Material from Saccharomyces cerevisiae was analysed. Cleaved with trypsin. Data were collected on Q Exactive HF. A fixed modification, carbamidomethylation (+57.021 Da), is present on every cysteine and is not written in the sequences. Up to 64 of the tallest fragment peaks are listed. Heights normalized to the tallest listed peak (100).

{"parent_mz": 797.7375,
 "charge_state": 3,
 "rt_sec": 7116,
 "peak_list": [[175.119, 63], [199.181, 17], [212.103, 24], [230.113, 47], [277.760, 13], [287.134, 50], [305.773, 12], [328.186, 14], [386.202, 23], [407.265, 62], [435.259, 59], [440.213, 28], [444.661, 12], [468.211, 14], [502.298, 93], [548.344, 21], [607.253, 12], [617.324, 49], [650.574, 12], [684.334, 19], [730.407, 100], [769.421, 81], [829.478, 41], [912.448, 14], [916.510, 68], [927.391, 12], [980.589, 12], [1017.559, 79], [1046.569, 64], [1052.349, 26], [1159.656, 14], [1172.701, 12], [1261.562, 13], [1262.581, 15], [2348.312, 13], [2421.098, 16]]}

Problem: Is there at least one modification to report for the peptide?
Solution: No, there is none to report.

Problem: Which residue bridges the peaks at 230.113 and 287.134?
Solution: The gap is 57.021, which matches glycine (G), residue mass 57.021.

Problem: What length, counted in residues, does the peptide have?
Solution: The peptide is 22 residues long.

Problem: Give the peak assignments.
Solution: y1 = 175.119, y4 = 502.298, y5 = 617.324, y6 = 730.407, y7 = 829.478, y8 = 916.510, y9 = 1017.559, b2 = 230.113, b3 = 287.134, b4 = 386.202, b7 = 684.334, b9 = 912.448, b12 = 1261.562, b2-H2O = 212.103, int. VLD = 328.186, int. PNLD = 440.213

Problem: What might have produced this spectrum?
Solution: TQGVSPNLDFSDLTSVLDVVER
Chance of being right: 99%

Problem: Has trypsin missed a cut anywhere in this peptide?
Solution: None present.

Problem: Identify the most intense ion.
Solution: The identity of the m/z 730.407 peak is y6: the last 6 residues (LDVVER), charge 1+.

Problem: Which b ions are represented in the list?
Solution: b2, b3, b4, b7, b9 and b12.

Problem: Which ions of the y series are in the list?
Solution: y1, y4, y5, y6, y7, y8 and y9.